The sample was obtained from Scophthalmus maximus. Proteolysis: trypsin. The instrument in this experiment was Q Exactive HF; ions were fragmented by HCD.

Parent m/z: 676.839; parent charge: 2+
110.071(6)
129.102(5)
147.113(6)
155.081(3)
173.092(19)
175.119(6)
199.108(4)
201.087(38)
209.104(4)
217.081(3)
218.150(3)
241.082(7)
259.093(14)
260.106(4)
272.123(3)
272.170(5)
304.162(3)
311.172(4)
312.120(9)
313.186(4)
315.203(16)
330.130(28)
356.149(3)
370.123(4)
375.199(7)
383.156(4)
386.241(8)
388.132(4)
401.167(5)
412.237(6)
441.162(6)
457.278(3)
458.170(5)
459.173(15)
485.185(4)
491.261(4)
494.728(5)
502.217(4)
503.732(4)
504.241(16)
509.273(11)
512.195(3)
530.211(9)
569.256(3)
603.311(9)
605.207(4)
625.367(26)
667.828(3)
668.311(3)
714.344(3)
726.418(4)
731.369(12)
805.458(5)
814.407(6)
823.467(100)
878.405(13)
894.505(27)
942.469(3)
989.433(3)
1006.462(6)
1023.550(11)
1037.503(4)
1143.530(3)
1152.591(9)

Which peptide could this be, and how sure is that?
AEEEAPTPAAAPAK - 99%

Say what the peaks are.
y1-H2O 129.102, y1 147.113, a2 173.092, internal PT 199.108, b2 201.087, y2 218.150, internal EE-H2O 241.082, internal EE 259.093, internal PAAA 311.172, b3-H2O 312.120, y7++ 313.186, y3 315.203, b3 330.130, y4 386.241, y9++ 412.237, b4-H2O 441.162, y5 457.278, b4 459.173, a5 502.217, internal PTPAAA 509.273, b5-H2O 512.195, b5 530.211, y7 625.367, p-H2O++ 667.828, y8 726.418, y9-H2O 805.458, y9 823.467, y10 894.505, y11 1023.550, y12 1152.591
Probably mixed in: ESMQM[Oxidation]QVEAER (2+, m/z 677.29): y1 175.119, b2 217.081, y2 304.162, y3 375.199, y4 504.241, y5 603.311, y6 731.369, y7 878.405, y8 1006.462